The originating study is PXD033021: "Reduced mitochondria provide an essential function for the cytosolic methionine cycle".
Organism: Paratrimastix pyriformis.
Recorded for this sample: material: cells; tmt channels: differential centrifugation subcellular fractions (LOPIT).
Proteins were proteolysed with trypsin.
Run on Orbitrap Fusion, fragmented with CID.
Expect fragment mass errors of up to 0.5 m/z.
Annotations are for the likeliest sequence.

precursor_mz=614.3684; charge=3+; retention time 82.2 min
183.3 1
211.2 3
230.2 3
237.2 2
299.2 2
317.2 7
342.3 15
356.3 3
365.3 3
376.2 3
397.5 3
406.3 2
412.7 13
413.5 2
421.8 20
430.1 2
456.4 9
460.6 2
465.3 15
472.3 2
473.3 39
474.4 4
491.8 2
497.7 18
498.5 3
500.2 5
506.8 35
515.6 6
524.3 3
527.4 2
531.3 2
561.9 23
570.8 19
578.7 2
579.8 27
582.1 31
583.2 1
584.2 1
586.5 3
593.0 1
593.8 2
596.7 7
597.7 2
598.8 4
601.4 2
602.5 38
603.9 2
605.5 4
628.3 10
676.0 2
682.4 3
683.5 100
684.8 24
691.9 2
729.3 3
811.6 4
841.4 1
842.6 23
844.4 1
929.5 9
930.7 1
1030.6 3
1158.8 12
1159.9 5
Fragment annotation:
237.2: y2++
342.3: y4++
376.2: y1
406.3: y5++
412.7: b6-H2O++
421.8: b6++
456.4: b7-H2O++ or y2-NH3
465.3: b7++
473.3: y2
474.4: y2 iso1
506.8: b8-H2O++
570.8: b9-H2O++
579.8: b9++
586.5: y3
628.3: b4 or b10++
683.5: y4
684.8: b11++
729.3: b5
811.6: y5
842.6: b6
929.5: b7
1030.6: b8
1158.8: b9
1159.9: b9 iso1
Best match: (+229.16)-QAAQTLSTQPLPK(+229.16)
Probability: 0.98
Other contenders: none
Theoretical neutral mass: 1840.0824 Da; Explained intensity: 66%; Bonds covered: 8 of 12; Source protein: Acetyl-CoA synthetase (PAPYR_6378, A0ABQ8UIG0); Residues: 288-300; Taxon: Paratrimastix pyriformis; Observed mass: 1840.083 Da; Termini: one end was not made by the enzyme; Residues whose order the peaks leave open: Q1-T5